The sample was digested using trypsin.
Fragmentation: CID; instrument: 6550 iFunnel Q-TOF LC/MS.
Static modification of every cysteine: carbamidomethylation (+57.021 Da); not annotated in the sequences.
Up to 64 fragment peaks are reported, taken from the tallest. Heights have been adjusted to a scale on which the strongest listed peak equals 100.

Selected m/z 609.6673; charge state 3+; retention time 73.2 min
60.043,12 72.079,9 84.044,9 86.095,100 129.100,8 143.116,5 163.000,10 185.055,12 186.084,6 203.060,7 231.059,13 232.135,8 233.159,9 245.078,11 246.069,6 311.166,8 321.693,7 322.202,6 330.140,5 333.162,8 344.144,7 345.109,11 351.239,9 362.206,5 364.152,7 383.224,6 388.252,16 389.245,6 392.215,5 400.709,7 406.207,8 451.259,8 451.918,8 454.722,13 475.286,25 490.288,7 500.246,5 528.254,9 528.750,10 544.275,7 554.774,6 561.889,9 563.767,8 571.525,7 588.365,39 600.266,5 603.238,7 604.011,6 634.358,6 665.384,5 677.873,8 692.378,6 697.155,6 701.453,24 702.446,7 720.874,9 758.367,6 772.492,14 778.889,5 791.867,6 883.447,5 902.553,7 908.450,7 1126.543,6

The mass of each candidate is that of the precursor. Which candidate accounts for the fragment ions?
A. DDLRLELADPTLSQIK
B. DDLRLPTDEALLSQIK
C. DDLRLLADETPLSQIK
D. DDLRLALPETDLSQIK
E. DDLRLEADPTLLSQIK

B fits best. b and y ions matched in the spectrum: 7 for A, 11 for B, 6 for C, 6 for D and 9 for E.

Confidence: 99%
Matched peaks: {"84.04": "E-H2O immonium", "86.10": "L/I immonium", "129.10": "y1-H2O", "231.06": "b2", "245.08": "DE internal", "344.14": "b3", "388.25": "y3", "454.72": "b8-H2O 2+", "475.29": "y4", "500.25": "b4", "528.25": "b9 2+", "528.75": "b9 2+ iso1", "554.77": "b10-H2O 2+", "563.77": "b10 2+", "588.37": "y5", "692.38": "b6-H2O", "701.45": "y6", "772.49": "y7", "908.45": "b8-H2O", "1126.54": "b10"}